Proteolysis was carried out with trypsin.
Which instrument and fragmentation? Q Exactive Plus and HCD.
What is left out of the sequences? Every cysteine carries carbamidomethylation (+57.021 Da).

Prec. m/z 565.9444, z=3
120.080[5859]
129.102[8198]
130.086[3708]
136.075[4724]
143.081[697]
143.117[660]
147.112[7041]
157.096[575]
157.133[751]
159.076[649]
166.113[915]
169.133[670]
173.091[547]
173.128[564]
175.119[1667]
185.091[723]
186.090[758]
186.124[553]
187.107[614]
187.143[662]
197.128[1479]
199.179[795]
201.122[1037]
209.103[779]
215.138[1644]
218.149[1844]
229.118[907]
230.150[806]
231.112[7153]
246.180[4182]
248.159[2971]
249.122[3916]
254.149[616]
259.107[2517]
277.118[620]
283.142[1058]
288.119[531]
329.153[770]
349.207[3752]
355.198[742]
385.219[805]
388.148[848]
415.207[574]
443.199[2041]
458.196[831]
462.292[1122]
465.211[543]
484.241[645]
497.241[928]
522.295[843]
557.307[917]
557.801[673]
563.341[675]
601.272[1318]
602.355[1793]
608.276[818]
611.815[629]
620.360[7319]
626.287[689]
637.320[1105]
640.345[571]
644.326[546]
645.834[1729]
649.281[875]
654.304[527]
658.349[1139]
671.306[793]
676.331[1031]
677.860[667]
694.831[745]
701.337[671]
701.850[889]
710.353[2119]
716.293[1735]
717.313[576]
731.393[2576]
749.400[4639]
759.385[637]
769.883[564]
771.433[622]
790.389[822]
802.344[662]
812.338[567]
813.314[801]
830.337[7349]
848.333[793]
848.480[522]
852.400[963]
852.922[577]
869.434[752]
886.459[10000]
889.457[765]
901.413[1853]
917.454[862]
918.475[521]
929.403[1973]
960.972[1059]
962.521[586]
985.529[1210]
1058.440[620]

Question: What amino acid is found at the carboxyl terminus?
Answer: Lysine [K].

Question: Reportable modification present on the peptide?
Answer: No.

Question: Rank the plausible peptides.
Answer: EFEGRDNVEGTLTTK 99%

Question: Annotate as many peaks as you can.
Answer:
147.112 → y(1)
248.159 → y(2)
349.207 → y(3)
462.292 → y(4)
563.341 → y(5)
620.360 → y(6)
749.400 → y(7)
848.480 → y(8)
962.521 → y(9)
645.834 → y(12)++
710.353 → y(13)++
277.118 → b(2)
129.102 → y(1)-H2O
130.086 → y(1)-NH3
230.150 → y(2)-H2O
602.355 → y(6)-H2O
731.393 → y(7)-H2O
637.320 → y(12)-NH3++
701.850 → y(13)-NH3++
259.107 → b(2)-H2O
388.148 → b(3)-H2O
601.272 → b(5)-H2O
716.293 → b(6)-H2O
830.337 → b(7)-H2O
929.403 → b(8)-H2O
465.211 → b(8)-H2O++
1058.440 → b(9)-H2O
249.122 → a(2)
159.076 → internal GT
187.143 → internal TL-CO
197.128 → internal TL-H2O
201.122 → internal VE-CO
215.138 → internal TL
229.118 → internal VE
288.119 → internal EGT
443.199 → internal GRDN
458.196 → internal EGRD
120.080 → imm F

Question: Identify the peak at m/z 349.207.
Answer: It is y(3) at m/z 349.207: the last 3 residues (TTK), charge 1+.

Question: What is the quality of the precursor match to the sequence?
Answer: The deviation from the calculated m/z of 565.9443 is +0.1 ppm.

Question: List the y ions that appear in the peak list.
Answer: y1, y2, y3, y4, y5, y6, y7, y8, y9, y12 and y13.